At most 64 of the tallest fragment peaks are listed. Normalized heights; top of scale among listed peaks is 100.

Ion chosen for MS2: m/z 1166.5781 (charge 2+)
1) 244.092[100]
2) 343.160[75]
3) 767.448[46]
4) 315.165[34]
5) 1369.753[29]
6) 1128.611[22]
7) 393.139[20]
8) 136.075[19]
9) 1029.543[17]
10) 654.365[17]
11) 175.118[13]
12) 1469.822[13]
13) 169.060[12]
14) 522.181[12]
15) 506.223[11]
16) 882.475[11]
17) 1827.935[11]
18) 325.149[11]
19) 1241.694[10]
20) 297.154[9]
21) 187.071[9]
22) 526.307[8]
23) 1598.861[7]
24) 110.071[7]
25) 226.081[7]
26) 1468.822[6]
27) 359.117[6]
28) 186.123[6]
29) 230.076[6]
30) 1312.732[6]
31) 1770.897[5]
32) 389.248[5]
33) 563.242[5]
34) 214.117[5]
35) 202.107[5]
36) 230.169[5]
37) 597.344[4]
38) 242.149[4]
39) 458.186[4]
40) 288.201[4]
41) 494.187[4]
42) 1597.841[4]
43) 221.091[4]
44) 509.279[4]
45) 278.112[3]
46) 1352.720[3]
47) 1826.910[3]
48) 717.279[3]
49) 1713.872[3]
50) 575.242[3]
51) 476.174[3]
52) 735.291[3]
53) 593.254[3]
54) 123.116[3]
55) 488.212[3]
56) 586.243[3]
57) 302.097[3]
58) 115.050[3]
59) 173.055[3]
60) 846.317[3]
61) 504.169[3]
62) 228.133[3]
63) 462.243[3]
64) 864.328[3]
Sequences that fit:
* [Acetyl]-SGGVYGGDEVGAIVFDIGAHTIR [99%]
Modifications: acetylation on the N-terminus; Formula: C103H158N28O34; Error: -3.4 ppm; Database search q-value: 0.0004; Species: Nematostella vectensis; Observed mass: 2331.142 Da; Order not fixed by the main ion series: S1-G2, G7-D8
Marked peaks: 244.09 [b3]; 343.16 [b4]; 767.45 [y7]; 315.17 [a4]; 1369.75 [y13]; 1128.61 [y10]; 393.14 [internal YGGD]; 136.08 [Imm-Y]; 1029.54 [y9]; 654.37 [y6]; 175.12 [y1]; 169.06 [b2-H2O]; 506.22 [b5]; 882.48 [y8]; 325.15 [b4-H2O]; 1241.69 [y11]; 187.07 [b2]; 526.31 [y4]; 110.07 [Imm-H]; 226.08 [b3-H2O]; 1468.82 [y14]; 359.12 [internal GGDE]; 230.08 [internal GGD]; 1312.73 [y12]; 389.25 [y3]; 563.24 [b6]; 214.12 [internal GGV]; 597.34 [y5]; 242.15 [internal GAI]; 288.20 [y2]; 221.09 [internal YG]; 509.28 [y4-NH3]; 278.11 [internal YGG]; 1352.72 [y13-NH3]; 717.28 [b8-H2O]; 735.29 [b8]; 488.21 [b5-H2O]; 302.10 [internal GDE]; 115.05 [internal GG]; 173.06 [internal GD]; 846.32 [b9-H2O]; 228.13 [internal VGA]; 864.33 [b9]

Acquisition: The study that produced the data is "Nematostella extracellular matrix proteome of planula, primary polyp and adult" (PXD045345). Organism of origin: Nematostella vectensis. Sample details: material: decellularized mesoglea (extracellular matrix). Digestion was done with trypsin. These spectra were measured on Q Exactive.